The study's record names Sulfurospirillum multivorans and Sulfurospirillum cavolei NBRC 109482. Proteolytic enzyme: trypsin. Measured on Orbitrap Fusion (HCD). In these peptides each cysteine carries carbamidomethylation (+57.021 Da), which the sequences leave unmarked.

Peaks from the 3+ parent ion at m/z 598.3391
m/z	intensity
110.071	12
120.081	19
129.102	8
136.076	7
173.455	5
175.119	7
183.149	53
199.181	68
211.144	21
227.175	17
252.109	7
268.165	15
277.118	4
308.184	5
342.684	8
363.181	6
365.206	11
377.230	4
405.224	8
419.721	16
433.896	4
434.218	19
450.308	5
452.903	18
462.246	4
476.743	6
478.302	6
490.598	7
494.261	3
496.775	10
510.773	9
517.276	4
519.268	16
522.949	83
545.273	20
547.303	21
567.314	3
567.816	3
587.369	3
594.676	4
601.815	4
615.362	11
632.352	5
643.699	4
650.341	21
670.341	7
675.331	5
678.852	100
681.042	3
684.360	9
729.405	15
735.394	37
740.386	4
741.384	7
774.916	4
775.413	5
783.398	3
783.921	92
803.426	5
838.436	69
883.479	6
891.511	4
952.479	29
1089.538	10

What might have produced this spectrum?
LIPLGPLHNPGHLAGMR
P(correct): 99%

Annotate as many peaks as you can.
y13^2+ at 678.85, y15^2+ at 783.92, y15^3+ at 522.95, y8 at 838.44, a2 at 199.18, int IP-CO at 183.15, y14^2+ at 735.39, y9 at 952.48, int IP at 211.14, y12^2+ at 650.34, y5 at 547.30, y10^2+ at 545.27, y4 at 434.22, b2 at 227.18, y8^2+ at 419.72, int PLG at 268.17, imm(H) at 110.07, int PLGPLH at 615.36, y10 at 1089.54, y6 at 684.36, y6^2+ at 342.68, int GPLH at 405.22, y13-NH3^2+ at 670.34, y14^3+ at 490.60, int HN at 252.11, y1 at 175.12, y7 at 741.38, int PLGPL at 478.30, y9^2+ at 476.74, y3 at 363.18, y15-NH3^2+ at 775.41, int PLHN at 462.25, y11^2+ at 601.82